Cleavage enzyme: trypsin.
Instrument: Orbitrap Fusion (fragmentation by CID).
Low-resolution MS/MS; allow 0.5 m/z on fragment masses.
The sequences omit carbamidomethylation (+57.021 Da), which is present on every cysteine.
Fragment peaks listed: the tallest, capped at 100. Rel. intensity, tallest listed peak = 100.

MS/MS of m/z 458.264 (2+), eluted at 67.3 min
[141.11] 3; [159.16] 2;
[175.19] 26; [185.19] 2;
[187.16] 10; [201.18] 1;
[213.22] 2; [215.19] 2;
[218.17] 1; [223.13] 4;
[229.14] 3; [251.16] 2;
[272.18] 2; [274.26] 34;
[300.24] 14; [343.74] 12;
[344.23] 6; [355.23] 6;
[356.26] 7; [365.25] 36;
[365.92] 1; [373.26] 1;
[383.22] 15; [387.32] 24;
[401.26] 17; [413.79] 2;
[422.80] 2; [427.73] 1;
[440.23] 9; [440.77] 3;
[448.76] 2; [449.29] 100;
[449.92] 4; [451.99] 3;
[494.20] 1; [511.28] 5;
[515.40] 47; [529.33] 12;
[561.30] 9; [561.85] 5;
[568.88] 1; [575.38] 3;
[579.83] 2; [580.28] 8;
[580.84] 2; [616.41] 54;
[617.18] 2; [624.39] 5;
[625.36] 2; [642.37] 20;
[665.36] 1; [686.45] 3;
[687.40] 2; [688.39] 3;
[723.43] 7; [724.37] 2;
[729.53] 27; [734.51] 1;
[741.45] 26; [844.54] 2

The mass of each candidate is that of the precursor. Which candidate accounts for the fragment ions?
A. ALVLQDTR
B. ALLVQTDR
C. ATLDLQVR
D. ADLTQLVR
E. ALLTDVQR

Best fit: D

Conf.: very strong, 99%
Fragment ions: p-18^2+ = 449.29, y5 = 616.41, y4 = 515.40, y6^2+ = 365.25, y2 = 274.26, y6 = 729.53, b7 = 741.45, y1 = 175.19, y3 = 387.32, b6 = 642.37, b4 = 401.26, b4-18 = 383.22, b3 = 300.24, b5 = 529.33, b2 = 187.16, b7-18 = 723.43, b6-18 = 624.39, b5-18 = 511.28, a2 = 159.16, y7^2+ = 422.80, a3 = 272.18